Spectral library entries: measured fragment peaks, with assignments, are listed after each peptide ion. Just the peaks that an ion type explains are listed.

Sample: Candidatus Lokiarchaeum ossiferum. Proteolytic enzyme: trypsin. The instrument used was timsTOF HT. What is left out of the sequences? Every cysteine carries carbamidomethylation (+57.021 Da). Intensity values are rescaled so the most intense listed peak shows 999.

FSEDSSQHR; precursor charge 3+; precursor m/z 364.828
307.656;117 "y5^2"
312.176;155 "y2"
332.108;285 "SED internal"
423.206;180 "y3-NH3"
440.234;232 "y3"
509.250;55 "y4-H2O"
527.264;74 "y4"
614.301;320 "y5"
712.304;85 "y6-NH3"
729.324;999 "y6"
840.351;102 "y7-H2O"
858.364;74 "y7"
Posterior probability: 99%

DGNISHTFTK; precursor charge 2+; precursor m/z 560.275
269.085;56 "b3-H2O"
287.096;355 "b3"
338.185;29 "ISH internal"
351.682;29 "y6-H2O^2"
395.228;156 "y3"
400.185;93 "b4"
417.233;34 "y7^2"
465.735;39 "y8-NH3^2"
470.184;68 "b5-NH3"
473.217;76 "SHTF internal"
474.248;27 "y8^2"
487.224;66 "b5"
494.253;38 "y9-NH3^2"
496.276;188 "y4"
502.761;219 "y9^2"
551.273;80 "p-H2O^2"
551.762;111 "p-NH3^2"
596.277;81 "a6"
624.281;46 "b6"
633.338;189 "y5"
702.356;106 "y6-H2O"
720.368;999 "y6"
725.321;40 "b7"
815.448;40 "y7-H2O"
833.449;224 "y7"
854.378;49 "b8-H2O"
872.387;67 "b8"
955.430;106 "b9-H2O"
956.408;38 "b9-NH3"
Posterior probability: 99%

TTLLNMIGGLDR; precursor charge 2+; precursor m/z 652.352
290.144;29 "y2"
298.178;85 "b3-H2O"
316.186;95 "b3"
328.222;46 "TLL internal"
401.277;91 "a4"
411.265;26 "b4-H2O"
429.264;31 "b4"
460.248;36 "y4"
517.271;643 "y5"
526.284;103 "b5-NH3"
543.313;31 "b5"
551.306;69 "y10^2"
630.356;460 "y6"
643.844;42 "p-NH3^2"
656.342;34 "b6-H2O"
657.329;37 "b6-NH3"
674.364;27 "b6"
761.396;336 "y7"
769.417;30 "b7-H2O"
770.406;30 "b7-NH3"
787.428;35 "b7"
827.433;28 "b8-NH3"
875.440;999 "y8"
988.524;457 "y9"
1101.612;181 "y10"
Posterior probability: 99%

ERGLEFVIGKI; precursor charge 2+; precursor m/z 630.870
317.216;207 "y3"
366.685;25 "b6^2"
407.715;19 "b7-NH3^2"
416.219;79 "b7^2"
430.303;157 "y4"
556.316;20 "b10-H2O^2"
565.321;95 "b10^2"
566.345;127 "y10^2"
567.295;22 "b5-H2O"
585.300;235 "b5"
621.864;365 "p-H2O^2"
676.439;69 "y6"
732.367;258 "b6"
803.440;100 "a7"
805.483;22 "y7"
813.429;31 "b7-H2O"
831.437;691 "b7"
916.526;126 "a8"
917.526;137 "a8 13C"
926.508;27 "b8-H2O"
944.523;999 "b8"
973.545;33 "a9"
975.581;29 "y9"
1001.539;579 "b9"
1129.633;25 "b10"
Posterior probability: 99%

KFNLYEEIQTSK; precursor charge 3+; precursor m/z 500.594
258.160;106 "b2-H2O"
335.193;622 "y3"
406.196;88 "LYE internal"
445.246;110 "y4-H2O"
446.223;356 "y4-NH3"
463.249;443 "y4"
475.304;260 "a4"
485.281;88 "b4-H2O"
503.297;839 "b4"
576.340;444 "y5"
638.368;218 "a5"
648.344;96 "b5-H2O"
666.362;224 "b5"
687.365;419 "y6-H2O"
705.374;429 "y6"
795.399;417 "b6"
816.413;284 "y7-H2O"
817.400;196 "y7-NH3"
834.423;999 "y7"
924.438;206 "b7"
Posterior probability: 99%

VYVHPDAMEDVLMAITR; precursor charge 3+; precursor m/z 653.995
296.166;79 "y5^2"
352.714;136 "y6^2"
460.286;410 "y4"
574.294;35 "y5-NH3"
579.247;322 "b10^2"
591.330;999 "y5"
628.785;120 "b11^2"
685.332;122 "b12^2"
704.410;274 "y6"
782.388;69 "b7"
786.365;116 "b14^2"
913.415;80 "b8"
918.517;55 "y8"
1042.476;112 "b9"
1157.505;88 "b10"
1256.557;73 "b11"
Posterior probability: 99%